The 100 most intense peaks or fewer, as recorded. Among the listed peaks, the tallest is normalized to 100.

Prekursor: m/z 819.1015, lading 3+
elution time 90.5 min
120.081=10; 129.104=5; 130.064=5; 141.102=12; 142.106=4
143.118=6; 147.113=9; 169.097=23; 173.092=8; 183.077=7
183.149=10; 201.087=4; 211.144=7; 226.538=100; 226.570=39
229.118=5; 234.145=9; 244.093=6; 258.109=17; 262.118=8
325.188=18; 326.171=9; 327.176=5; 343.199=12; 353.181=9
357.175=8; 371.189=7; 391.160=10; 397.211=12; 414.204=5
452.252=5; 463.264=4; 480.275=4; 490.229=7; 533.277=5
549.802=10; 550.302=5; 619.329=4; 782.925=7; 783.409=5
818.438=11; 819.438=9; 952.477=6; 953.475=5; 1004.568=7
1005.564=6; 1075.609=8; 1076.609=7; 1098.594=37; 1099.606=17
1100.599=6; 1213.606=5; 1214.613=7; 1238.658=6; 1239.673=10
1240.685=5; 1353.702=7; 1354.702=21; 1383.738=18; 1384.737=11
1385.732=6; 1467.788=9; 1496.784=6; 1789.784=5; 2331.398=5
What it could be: {"EAGIVVFNEIGLDPGVDHLYAVK": 0.90}
Molecular formula: C113H175N27O34; Theoretical neutral mass: 2454.2795 Da; Matched intensity: 38%; Bonds covered: 9 of 22; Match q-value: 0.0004; Protein match: Saccharopine dehydrogenase [NADP(+), L-glutamate-forming] (FOMPIDRAFT_1026538, S8DL08); Position in protein: 415-437; Precursor neutral mass: 2454.283 Da; Stretches of unproven order: E1-A2, V5-E9, G11-L12, P14-L19, Y20-V22
What each peak is: immonium F (120.081), y1-H2O (129.104), y1 (147.113), a2 (173.092), b2-H2O (183.077), b2 (201.087), b3 (258.109), LDP internal (326.171), LDP internal iso1 (327.176), a4 (343.199), b4-H2O (353.181), NEI internal (357.175), b4 (371.189), FNE internal (391.160), b5-H2O (452.252), y4-NH3 (463.264), y4 (480.275), VFNE internal (490.229), y10^2 (549.802), y10^2 iso1 (550.302), y10 (1098.594), y10 iso1 (1099.606), y11 (1213.606), y11 iso1 (1214.613), y13 (1383.738), y13 iso1 (1384.737), y13 iso2 (1385.732), y14 (1496.784)

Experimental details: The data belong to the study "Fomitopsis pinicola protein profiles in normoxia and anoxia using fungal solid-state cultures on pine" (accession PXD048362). The sample derives from Fomitopsis pinicola. Shotgun proteomics compared the brown-rot fungus Fomitopsis pinicola grown in solid-state culture on pine wood under normoxia (air) and anoxia (nitrogen). The aim was to characterise the molecular changes, including wood-degrading enzymes, induced by each atmosphere. Peptides were produced with trypsin as the protease. The instrument used was Orbitrap Exploris 480.